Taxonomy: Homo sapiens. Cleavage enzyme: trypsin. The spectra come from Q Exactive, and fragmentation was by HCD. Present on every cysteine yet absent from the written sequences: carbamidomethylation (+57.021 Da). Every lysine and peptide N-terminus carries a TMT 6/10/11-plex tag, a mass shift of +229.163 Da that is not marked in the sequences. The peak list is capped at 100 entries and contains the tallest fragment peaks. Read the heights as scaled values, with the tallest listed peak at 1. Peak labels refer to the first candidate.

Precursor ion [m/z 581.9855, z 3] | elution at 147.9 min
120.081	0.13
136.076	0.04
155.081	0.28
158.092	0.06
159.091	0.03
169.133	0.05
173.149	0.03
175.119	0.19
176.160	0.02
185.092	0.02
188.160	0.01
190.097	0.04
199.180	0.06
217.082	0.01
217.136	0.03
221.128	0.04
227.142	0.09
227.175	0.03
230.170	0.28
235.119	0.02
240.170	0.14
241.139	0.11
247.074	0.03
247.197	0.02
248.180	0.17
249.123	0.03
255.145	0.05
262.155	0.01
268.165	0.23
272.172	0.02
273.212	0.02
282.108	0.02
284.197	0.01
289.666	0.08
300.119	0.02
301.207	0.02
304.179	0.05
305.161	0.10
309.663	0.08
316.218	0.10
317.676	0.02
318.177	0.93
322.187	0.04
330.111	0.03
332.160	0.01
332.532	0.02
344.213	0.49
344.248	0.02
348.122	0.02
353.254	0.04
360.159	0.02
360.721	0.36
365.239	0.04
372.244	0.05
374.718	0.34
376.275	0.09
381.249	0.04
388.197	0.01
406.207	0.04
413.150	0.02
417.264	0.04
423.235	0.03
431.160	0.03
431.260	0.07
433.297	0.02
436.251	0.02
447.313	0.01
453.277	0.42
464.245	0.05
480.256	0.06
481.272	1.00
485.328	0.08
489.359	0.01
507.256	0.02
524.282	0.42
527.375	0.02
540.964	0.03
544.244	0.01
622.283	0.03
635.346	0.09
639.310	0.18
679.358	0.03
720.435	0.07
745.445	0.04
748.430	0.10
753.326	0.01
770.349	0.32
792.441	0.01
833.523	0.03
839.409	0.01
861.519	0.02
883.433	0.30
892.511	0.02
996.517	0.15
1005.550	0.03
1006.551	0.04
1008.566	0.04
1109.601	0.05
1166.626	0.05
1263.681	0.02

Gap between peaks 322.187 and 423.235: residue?
Observed 101.048, residue mass 101.048, matched to threonine (T).

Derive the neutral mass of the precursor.
By the relation M = (m/z − 1.00728) × 3, M is 1742.935 Da.

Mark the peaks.
175.119 = y1 +R, 322.187 = y2 +F, 423.235 = y3 +T, 524.282 = y4 +T, 639.310 = y5 +D, 770.349 = y6 +M, 883.433 = y7 +L, 996.517 = y8 +L, 1109.601 = y9 +L, 1166.626 = y10 +G, 1263.681 = y11 +P, 344.213 = b1 +N, 481.272 = b2 +H, 241.139 = b2^2, 289.666 = b3^2 +P, 635.346 = b4 +G, 318.177 = b4^2, 748.430 = b5 +L, 374.718 = b5^2, 861.519 = b6 +L, 431.260 = b6^2, 158.092 = y1-NH3, 304.179 = y2-H2O, 305.161 = y2-NH3, 406.207 = y3-NH3, 507.256 = y4-NH3, 622.283 = y5-NH3, 753.326 = y6-NH3, 464.245 = b2-NH3, 309.663 = b4-NH3^2, 316.218 = a1, 453.277 = a2, 720.435 = a5, 833.523 = a6, 155.081 = int. PG, 199.180 = int. LL-CO, 217.082 = int. DT, 221.128 = int. TF-CO, 227.175 = int. LL, 235.119 = int. HP, 247.074 = int. MD, 249.123 = int. TF, 268.165 = int. PGL, 284.197 = int. GLL, 330.111 = int. MDT-H2O, 348.122 = int. MDT, 360.159 = int. LMD, 381.249 = int. PGLL, 120.081 = immonium F, 230.170 = cleaved tag

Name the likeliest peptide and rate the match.
NHPGLLLMDTTFR [high]

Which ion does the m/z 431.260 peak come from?
m/z 431.260 is b6^2: the first 6 residues (NHPGLL), charge 2+.